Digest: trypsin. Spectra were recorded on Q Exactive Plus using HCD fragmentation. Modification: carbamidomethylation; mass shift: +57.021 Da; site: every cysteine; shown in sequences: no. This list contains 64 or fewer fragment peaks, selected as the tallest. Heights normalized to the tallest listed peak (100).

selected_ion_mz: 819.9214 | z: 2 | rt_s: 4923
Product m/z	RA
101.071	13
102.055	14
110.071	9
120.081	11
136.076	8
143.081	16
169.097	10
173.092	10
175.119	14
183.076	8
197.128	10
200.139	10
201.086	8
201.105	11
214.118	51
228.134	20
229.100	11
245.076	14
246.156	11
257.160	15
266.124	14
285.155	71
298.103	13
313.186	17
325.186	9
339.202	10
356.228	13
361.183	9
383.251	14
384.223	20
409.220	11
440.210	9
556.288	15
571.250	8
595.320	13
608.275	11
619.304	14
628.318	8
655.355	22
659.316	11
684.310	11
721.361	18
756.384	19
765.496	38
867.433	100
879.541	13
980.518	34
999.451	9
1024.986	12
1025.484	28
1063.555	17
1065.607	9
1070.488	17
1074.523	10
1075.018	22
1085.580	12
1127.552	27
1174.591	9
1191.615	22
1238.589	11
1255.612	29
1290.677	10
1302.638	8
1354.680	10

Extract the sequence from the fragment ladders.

The precursor ion (m/z 819.9214, charge 2+) has a neutral mass of 1637.828 Da.

Series: y; read from: C-terminus; start: water plus a proton (19.018):
y1 175.119: +156.101 = R
y2 246.156: +71.037 = A
y3 409.220: +163.064 = Y
y4 556.288: +147.068 = F
y5 655.355: +99.067 = V
y7 867.433: +212.078 = tentatively D + P, order unknown
y8 980.518: +113.085 = L/I
y9 1127.552: +147.034 = M(+15.99)
y10 1255.612: +128.060 = Q
y11 1354.680: +99.068 = V
MH+ minus the last y ion: 284.16 = tentatively Q + R, order unknown

b ladder from the N-terminus, baseline proton = 1.007:
b2 143.081: +142.074 = maybe A + A
b3 214.118: +71.037 = A
b4 285.155: +71.037 = A
b5 384.223: +99.068 = V
b7 659.316: +275.093 = tentatively M(+15.99) + Q, order unknown

The steps fix <gap 142.074>AAVQM(ox)L<gap 212.078>VFYAR, where a mass stands for residues that they leave open. Leu and Ile weigh the same, so both are written L.

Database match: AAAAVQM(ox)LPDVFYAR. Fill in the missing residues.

142.074 = AA (calculated 142.074)
212.078 = PD (calculated 212.080)
Calculated mass 1637.824 Da; observed 1637.828 Da.

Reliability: secure
Marked peaks: 867.433 = y(7), 285.155 = b(4), 214.118 = b(3), 980.518 = y(8), 1255.612 = y(10), 1127.552 = y(9), 655.355 = y(5), 1191.615 = y(10)-CH4SO, 384.223 = b(5), 228.134 = internal-VQ, 313.186 = internal-AAAV, 1063.555 = y(9)-CH4SO, 143.081 = b(2), 257.160 = a(4), 556.288 = y(4), 175.119 = y(1), 619.304 = y(10)-H2O^2, 356.228 = a(5), 595.320 = b(7)-CH4SO, 101.071 = immonium Q, 120.081 = immonium F, 1238.589 = y(10)-NH3, 409.220 = y(3), 246.156 = y(2), 659.316 = b(7), 1354.680 = y(11), 200.139 = internal-VQ-CO, 1290.677 = y(11)-CH4SO, 136.076 = immonium Y